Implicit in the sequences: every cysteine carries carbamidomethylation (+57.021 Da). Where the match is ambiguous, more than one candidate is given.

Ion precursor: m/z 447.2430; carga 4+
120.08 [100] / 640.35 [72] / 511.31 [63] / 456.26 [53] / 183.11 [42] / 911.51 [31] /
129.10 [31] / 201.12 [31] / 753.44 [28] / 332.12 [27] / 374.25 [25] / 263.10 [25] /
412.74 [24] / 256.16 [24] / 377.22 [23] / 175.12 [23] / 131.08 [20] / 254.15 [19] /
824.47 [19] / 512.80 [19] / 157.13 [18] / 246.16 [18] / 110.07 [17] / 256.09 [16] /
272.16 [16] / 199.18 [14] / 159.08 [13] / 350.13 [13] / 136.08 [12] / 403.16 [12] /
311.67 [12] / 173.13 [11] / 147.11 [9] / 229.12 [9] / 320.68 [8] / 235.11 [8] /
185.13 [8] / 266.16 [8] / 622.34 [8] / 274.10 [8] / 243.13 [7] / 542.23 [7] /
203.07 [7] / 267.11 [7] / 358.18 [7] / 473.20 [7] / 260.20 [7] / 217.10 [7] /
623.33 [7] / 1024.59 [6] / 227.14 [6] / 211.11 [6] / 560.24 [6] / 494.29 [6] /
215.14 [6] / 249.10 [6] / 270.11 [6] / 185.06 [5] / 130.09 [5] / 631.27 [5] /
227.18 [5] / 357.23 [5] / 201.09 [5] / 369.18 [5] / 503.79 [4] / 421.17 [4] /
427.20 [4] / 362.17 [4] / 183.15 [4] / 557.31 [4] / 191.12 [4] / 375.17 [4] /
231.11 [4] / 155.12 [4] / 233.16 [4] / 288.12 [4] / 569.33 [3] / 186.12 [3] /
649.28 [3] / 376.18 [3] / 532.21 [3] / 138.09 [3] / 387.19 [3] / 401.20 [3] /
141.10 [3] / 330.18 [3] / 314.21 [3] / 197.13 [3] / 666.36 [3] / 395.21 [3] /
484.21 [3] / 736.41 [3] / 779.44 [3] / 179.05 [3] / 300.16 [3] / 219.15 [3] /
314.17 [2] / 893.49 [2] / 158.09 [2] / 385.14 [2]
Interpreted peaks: 110.07 immonium H, 120.08 immonium F, 131.08 SA-CO internal, 157.13 AI-CO internal, 158.09 y1-NH3+, 159.08 SA internal, 175.12 y1+, 185.06 DS-H2O internal, 185.13 AI internal, 199.18 IL-CO internal, 201.12 a2+, 203.07 DS internal, 211.11 b2-H2O+, 215.14 IE-CO internal, 227.18 IL internal, 229.12 b2+, 235.11 FD-CO internal, 243.13 IE internal, 246.16 y2+, 249.10 EH-H2O internal, 254.15 SAI-H2O internal, 256.09 DSA-H2O internal, 256.16 y4++, 263.10 FD internal, 266.16 HK internal, 267.11 EH internal, 272.16 SAI internal, 274.10 DSA internal, 311.67 y5-H2O++, 314.17 AIE internal, 320.68 y5++, 332.12 FDS-H2O internal, 350.13 FDS internal, 357.23 y3-NH3+, 358.18 b3-H2O+, 362.17 VFD internal, 374.25 y3+, 377.22 y6++, 387.19 DSAI internal, 401.20 SAIE internal, 412.74 y7++, 421.17 FDSA internal, 456.26 y8++, 473.20 b4-H2O+, 494.29 y4-NH3+, 503.79 y9-H2O++, 511.31 y4+, 512.80 y9++, 560.24 b5-H2O+, 622.34 y5-H2O+, 623.33 y5-NH3+, 631.27 b6-H2O+, 640.35 y5+, 649.28 b6+, 736.41 y6-NH3+, 753.44 y6+, 824.47 y7+, 893.49 y8-H2O+, 911.51 y8+, 1024.59 y9+
Best match: EVFDSAILSAIEHKAR (0.99)
PTMs: none | Molecular formula: C79H128N22O25 | Theoretical neutral mass: 1784.9421 Da | Precursor error: +0.4 ppm | Precursor neutral mass: 1784.943 Da | Residues whose order the peaks leave open: E1-V2, F3-A6

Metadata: Experimental condition: run type: standard. Fragmentation used: HCD. The sample consists of synthetic peptides.